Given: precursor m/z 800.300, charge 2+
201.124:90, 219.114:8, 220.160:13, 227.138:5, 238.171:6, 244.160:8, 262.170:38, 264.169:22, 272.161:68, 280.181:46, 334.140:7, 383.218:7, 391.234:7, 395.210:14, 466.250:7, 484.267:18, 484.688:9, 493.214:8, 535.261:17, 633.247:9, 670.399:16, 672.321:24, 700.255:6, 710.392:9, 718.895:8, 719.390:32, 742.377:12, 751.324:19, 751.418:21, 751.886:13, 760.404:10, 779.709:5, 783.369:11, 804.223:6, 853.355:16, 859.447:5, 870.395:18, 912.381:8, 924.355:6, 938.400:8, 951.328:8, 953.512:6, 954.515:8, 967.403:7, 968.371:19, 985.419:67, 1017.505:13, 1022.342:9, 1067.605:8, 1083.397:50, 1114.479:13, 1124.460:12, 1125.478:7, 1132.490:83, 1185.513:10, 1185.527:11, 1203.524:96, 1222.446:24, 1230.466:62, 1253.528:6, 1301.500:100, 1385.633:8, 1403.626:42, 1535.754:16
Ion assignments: 280.181: y2 +EK[+4.0251] | 395.210: y3 +D | 466.250: y4 +A | 633.247: y5 +S[+79.9663] | 700.255: y11(2+) | 201.124: b2 +SL | 272.161: b3 +A | 262.170: y2-18 | 535.261: y5-98 | 672.321: y6-98 | 968.371: y8-98 | 484.688: y8-98(2+) | 1083.397: y9-98 | 1230.466: y10-98 | 1301.500: y11-98 | 1222.446: b11-98 | 751.324: p-98(2+) | 219.114: int AF | 334.140: int AFD
Plausible peptides:
  SLAFDS[+79.9663]EHS[+79.9663]ADEK[+4.0251]	very strong, 99%
Mods: phosphorylation on S6, phosphorylation on S9 and a SILAC label on K13 | Formula: C60H88[2H]4N16O31P2 | Theoretical neutral mass: 1598.5841 Da | Intensity explained: 46% | Bonds covered: 6 of 12

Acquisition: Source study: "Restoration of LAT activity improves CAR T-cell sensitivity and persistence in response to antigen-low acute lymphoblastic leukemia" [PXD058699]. The origin of the sample is Homo sapiens. The sample was digested using trypsin. Instrument used: Q Exactive HF-X. The peak lists were processed by MaxQuant, which moves fragments of known charge to their 1+ m/z.